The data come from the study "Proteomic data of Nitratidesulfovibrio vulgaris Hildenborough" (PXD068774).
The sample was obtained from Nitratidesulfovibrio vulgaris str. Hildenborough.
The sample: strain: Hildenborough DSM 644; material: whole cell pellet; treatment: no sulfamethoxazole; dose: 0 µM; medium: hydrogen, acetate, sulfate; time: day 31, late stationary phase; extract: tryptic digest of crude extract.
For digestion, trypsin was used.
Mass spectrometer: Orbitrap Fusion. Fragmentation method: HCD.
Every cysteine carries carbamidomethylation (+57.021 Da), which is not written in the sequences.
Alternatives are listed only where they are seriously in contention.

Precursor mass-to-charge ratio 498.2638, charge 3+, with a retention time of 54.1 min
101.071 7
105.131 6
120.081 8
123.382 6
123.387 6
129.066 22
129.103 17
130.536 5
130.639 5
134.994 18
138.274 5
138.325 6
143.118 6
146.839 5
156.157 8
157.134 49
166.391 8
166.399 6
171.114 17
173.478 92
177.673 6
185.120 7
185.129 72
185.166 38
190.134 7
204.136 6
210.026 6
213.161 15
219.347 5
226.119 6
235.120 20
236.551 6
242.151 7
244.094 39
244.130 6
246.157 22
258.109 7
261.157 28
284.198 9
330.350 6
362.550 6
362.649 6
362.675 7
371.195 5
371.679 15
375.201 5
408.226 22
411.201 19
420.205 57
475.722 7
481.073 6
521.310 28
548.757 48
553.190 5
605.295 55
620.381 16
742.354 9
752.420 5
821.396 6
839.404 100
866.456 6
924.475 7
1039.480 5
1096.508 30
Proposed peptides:
1. IAVIGAEPHTEEAR, probability 99%
Theoretical neutral mass: 1491.7682 Da; Intensity explained: 57%; Source protein: Phenylacetate-coenzyme A ligase (paaK-3, Q727W9); Protein's organism: Nitratidesulfovibrio vulgaris
Identified fragments:
101.071 7 ?
105.131 6 ?
120.081 8 ?
123.382 6 ?
123.387 6 ?
129.066 22 ?
129.103 17 ?
130.536 5 ?
130.639 5 ?
134.994 18 ?
138.274 5 ?
138.325 6 ?
143.118 6 int AV-CO
146.839 5 ?
156.157 8 ?
157.134 49 a2
166.391 8 ?
166.399 6 ?
171.114 17 int AV
173.478 92 ?
177.673 6 ?
185.120 7 ?
185.129 72 b2
185.166 38 int VI-CO
190.134 7 ?
204.136 6 ?
210.026 6 ?
213.161 15 int VI
219.347 5 ?
226.119 6 ?
235.120 20 int PH
236.551 6 ?
242.151 7 int IGA
244.094 39 ?
244.130 6 ?
246.157 22 y2
258.109 7 int GAE
261.157 28 ?
284.198 9 b3
330.350 6 ?
362.550 6 ?
362.649 6 ?
362.675 7 y6-H2O++
371.195 5 int IGAE
371.679 15 y6++
375.201 5 y3
408.226 22 ?
411.201 19 y7-H2O++
420.205 57 y7++
475.722 7 y8-H2O++
481.073 6 ?
521.310 28 ?
548.757 48 y10++
553.190 5 ?
605.295 55 y5
620.381 16 ?
742.354 9 y6
752.420 5 ?
821.396 6 y7-H2O
839.404 100 y7
866.456 6 ?
924.475 7 ?
1039.480 5 y9
1096.508 30 y10
Likely co-fragmented peptide: AGDMVLFNK (2+), giving 129.066 is b2, 244.094 is b3, 261.157 is y2, 408.226 is y3, 521.310 is y4, 620.381 is y5